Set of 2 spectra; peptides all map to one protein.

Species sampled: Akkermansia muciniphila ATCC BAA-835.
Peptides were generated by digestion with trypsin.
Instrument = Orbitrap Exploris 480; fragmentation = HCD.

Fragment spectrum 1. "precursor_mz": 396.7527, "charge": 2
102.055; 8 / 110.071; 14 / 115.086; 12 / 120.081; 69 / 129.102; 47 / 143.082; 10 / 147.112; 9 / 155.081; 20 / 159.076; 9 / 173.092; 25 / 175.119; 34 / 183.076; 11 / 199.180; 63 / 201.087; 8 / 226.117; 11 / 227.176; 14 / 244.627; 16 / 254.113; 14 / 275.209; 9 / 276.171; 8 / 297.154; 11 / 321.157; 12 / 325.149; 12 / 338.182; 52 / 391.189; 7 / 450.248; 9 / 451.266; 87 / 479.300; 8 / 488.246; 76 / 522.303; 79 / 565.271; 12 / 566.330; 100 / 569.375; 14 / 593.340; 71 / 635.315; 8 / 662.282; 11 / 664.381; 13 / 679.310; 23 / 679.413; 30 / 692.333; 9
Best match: LLSGFKK
Chance of being right: 99%
Next best: -
Peak annotations: 147.112 (y1), 275.209 (y2), 479.300 (y4), 566.330 (y5), 679.413 (y6), 227.176 (b2), 129.102 (y1-18), 199.180 (a2), 120.081 (Imm-F)
Probable co-eluting peptide: EAAALYR, charge 2, m/z 397.21; its peaks: 175.119 (y1), 201.087 (b2), 338.182 (y2), 451.266 (y3), 522.303 (y4), 593.340 (y5), 664.381 (y6)

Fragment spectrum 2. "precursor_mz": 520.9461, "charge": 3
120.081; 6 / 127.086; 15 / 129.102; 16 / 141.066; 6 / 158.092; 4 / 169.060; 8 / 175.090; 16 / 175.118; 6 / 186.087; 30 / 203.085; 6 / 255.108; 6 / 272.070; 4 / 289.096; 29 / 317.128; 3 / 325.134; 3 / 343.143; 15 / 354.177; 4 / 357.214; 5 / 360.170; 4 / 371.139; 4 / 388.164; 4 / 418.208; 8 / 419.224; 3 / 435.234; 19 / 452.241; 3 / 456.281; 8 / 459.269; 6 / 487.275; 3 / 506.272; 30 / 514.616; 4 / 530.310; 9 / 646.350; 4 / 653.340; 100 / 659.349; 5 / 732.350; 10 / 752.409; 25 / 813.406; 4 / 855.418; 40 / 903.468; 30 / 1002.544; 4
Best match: AMVEKVPFEAAVNR
Chance of being right: 99%
Next best: -
Peak annotations: 175.118 (y1), 459.269 (y4), 530.310 (y5), 659.349 (y6), 903.468 (y8), 452.241 (y8^2), 1002.544 (y9), 203.085 (b2), 158.092 (y1-17), 175.090 (a2), 120.081 (Imm-F)
Probable co-eluting peptide: ANCVFAPYR, charge 2, m/z 520.75; its peaks: 186.087 (b2), 289.096 (b3), 388.164 (b4), 435.234 (y3), 506.272 (y4), 653.340 (y5), 752.409 (y6), 855.418 (y7)

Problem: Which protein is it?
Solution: LicD family protein (Amuc_1746, B2UMK8).

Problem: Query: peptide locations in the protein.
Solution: LLSGFKK (182-188), AMVEKVPFEAAVNR (292-305).

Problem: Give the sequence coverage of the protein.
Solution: Sequence coverage: 21/319 residues, 7%.